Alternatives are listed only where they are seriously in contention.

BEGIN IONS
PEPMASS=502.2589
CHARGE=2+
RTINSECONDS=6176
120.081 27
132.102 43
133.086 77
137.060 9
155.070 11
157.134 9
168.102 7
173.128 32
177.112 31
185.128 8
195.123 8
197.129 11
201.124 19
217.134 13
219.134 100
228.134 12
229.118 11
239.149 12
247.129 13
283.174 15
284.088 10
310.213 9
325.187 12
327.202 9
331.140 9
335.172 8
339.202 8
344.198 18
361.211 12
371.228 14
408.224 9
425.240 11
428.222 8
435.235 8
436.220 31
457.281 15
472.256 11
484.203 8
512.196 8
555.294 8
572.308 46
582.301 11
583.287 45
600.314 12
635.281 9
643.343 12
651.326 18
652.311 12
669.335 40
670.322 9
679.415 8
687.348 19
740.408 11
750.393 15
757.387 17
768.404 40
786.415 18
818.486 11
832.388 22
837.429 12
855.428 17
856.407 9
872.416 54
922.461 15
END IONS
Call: FPVLDANDL 0.98
PTMs: none | Elemental formula: C46H70N10O15 | Bond coverage: 6 of 8 | Protein's organism: Homo sapiens | Neutral mass: 1002.503 Da
Fragment matches: Imm-F = 120.081, y_1 = 132.102, a_2 = 217.134, y_2-H2O = 229.118, y_2 = 247.129, internal PVL = 310.213, b_3 = 344.198, internal PVLD = 425.240, b_4 = 457.281, b_5 = 572.308, b_6 = 643.343, b_7 = 757.387, b_8 = 872.416
Probable second peptide in the scan: QPINFSVSL/2 at m/z 502.77, with y_2 = 219.134, b_3 = 339.202, b_5 = 600.314, b_6 = 687.348, b_7 = 786.415

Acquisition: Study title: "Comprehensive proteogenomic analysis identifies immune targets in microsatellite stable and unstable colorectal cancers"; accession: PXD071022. The sample was sourced from Homo sapiens. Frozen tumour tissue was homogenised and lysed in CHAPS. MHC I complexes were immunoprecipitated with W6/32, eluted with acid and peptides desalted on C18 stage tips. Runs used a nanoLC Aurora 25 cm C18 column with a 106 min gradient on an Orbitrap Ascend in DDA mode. Sample details: material: primary tumor tissue (rectum); clinical group: rectum adenocarcinoma; extract: HLA class I peptides (W6/32 immunoprecipitation). Enzyme field: none; sample not digested. The peptides were measured on Orbitrap Ascend.